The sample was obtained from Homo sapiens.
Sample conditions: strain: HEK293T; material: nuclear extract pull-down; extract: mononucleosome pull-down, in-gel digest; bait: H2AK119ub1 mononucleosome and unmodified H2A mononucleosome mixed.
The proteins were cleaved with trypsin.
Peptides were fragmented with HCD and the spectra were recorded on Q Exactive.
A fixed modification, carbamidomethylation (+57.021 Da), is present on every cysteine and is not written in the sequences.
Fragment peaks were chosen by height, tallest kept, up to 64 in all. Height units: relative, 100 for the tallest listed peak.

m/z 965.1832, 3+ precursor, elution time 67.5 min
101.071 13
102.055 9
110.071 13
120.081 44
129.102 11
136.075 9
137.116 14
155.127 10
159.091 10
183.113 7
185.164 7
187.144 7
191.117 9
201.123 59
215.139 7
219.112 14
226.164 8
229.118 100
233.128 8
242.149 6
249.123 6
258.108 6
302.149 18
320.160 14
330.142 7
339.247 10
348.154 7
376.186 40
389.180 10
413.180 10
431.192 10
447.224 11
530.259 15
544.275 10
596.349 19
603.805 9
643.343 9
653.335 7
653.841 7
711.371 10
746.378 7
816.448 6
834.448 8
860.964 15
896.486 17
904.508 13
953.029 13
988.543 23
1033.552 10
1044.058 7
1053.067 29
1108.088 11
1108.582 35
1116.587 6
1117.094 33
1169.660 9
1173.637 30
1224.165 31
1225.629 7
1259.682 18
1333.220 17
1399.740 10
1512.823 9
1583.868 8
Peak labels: 229.118 [b2]; 201.123 [a2]; 120.081 [F immonium]; 376.186 [b3]; 1108.582 [y20-NH3²⁺]; 1117.094 [y20²⁺]; 1224.165 [y22²⁺]; 1053.067 [y19²⁺]; 988.543 [y18²⁺]; 596.349 [y5]; 302.149 [int FAT-H2O]; 1259.682 [y23²⁺]; 1333.220 [y24²⁺]; 896.486 [y16²⁺]; 860.964 [y15²⁺]; 530.259 [b5-H2O]; 219.112 [int FA]; 320.160 [int FAT]; 137.116 [y1-H2O]; 953.029 [y17²⁺]; 904.508 [y8]; 101.071 [Q immonium]; 110.071 [H immonium]; 1108.088 [y20-H2O²⁺]; 447.224 [b4]; 339.247 [y3]; 155.127 [y1]; 1399.740 [y12]; 1033.552 [y9]; 711.371 [y6]; 191.117 [int FA-CO]; 1512.823 [y13]; 643.343 [b6-H2O]; 102.055 [E immonium]; 1169.660 [y10]; 1583.868 [y14]; 226.164 [y2]; 1044.058 [y19-H2O²⁺]; 187.144 [int TL-CO]; 348.154 [int EFA]; 215.139 [int TL]; 330.142 [int EFA-H2O]; 258.108 [int QE]; 242.149 [int LQ]
Peptide matches:
1. VEFATLQEALAHALTEK[+8.0142]EGK[+8.0142]DQELAK[+8.0142]: secure
PTMs: a heavy SILAC label on K17, a heavy SILAC label on K20 and a heavy SILAC label on K26 | Formula: C108[13C]18H205N27[15N]6O43 | Theoretical neutral mass: 2892.5295 Da | Mass error: -0.6 ppm | Share of listed intensity explained: 81% | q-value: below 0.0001 | Neutral mass: 2892.528 Da | Stretches of unproven order: V1-E2, T5-L6, T15-E16, G19-K20, Q22-E23